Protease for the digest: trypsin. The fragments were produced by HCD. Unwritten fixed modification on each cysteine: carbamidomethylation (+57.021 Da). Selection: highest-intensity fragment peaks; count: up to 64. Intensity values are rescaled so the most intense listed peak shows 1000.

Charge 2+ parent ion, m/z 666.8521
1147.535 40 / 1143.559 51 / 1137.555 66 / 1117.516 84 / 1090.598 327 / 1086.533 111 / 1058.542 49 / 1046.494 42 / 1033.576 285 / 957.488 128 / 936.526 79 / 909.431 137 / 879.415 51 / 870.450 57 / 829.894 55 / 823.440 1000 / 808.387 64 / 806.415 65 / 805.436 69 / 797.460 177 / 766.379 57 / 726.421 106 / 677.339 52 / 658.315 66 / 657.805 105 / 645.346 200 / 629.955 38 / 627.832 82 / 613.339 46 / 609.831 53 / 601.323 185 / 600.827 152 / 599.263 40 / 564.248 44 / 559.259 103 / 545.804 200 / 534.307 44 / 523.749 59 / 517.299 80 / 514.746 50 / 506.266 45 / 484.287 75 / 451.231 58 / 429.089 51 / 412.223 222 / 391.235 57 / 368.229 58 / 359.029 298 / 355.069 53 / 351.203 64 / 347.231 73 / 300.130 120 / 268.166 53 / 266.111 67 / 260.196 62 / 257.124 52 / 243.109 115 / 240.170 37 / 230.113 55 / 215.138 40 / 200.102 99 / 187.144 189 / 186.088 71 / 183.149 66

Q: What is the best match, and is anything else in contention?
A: (+43.01)-AQGPLPNQHSLK
Confidence: very strong, 99%
Could also be: none in contention

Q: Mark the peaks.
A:
| m/z | ion |
|---|---|
| 186.088 | internal-QG |
| 243.109 | b_2 |
| 260.196 | y_2 |
| 268.166 | internal-GPL |
| 300.130 | b_3 |
| 347.231 | y_3 |
| 412.223 | y_7++ |
| 484.287 | y_4 |
| 517.299 | y_9++ |
| 545.804 | y_10++ |
| 564.248 | internal-PNQHS |
| 600.827 | y_11-H2O++ |
| 601.323 | y_11-NH3++ |
| 609.831 | y_11++ |
| 677.339 | internal-PNQHSL |
| 805.436 | y_7-H2O |
| 806.415 | y_7-NH3 |
| 823.440 | y_7 |
| 936.526 | y_8 |
| 1033.576 | y_9 |
| 1090.598 | y_10 |

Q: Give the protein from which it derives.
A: Angiomotin (AMOT, Q4VCS5), residues 220 to 231.